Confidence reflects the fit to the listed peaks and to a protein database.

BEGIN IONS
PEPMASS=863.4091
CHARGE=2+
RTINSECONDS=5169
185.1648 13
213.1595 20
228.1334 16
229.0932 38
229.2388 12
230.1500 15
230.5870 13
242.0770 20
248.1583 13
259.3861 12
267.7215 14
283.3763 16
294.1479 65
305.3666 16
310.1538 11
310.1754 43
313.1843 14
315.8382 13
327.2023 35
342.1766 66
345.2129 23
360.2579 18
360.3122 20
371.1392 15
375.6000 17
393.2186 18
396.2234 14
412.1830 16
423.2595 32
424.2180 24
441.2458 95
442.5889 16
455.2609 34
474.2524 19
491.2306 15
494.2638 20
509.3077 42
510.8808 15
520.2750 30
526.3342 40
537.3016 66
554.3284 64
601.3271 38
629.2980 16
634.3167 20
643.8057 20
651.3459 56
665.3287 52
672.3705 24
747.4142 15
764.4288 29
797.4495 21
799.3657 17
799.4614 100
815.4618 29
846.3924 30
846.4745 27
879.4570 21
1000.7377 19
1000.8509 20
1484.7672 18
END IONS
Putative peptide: AALGSDGQM[+15.9949]TLGNTVM[+15.9949]K
Assignment confidence: probable, 90%
Calculated mass: 1724.8073 Da; Share of listed intensity explained: 16%; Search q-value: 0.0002; Protein match: ATP-dependent protease subunit HslV (hslV, Q8KD62); Location: 22-38; Neutral mass: 1724.804 Da
Peak assignments: {"y2-CH4SO": 230.1500, "y2": 294.1479, "b4": 313.1843, "y3": 393.2186, "y4": 494.2638, "y6-CH4SO": 601.3271, "y6": 665.3287, "y8-CH4SO": 815.4618, "y8": 879.4570}

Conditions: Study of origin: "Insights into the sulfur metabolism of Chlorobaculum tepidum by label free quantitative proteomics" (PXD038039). The sample analysed here came from Chlorobaculum tepidum TLS. Sample details: material: whole cell lysate; time: 40 hours post incubation. Digestion was done with trypsin. Fragmentation type: HCD.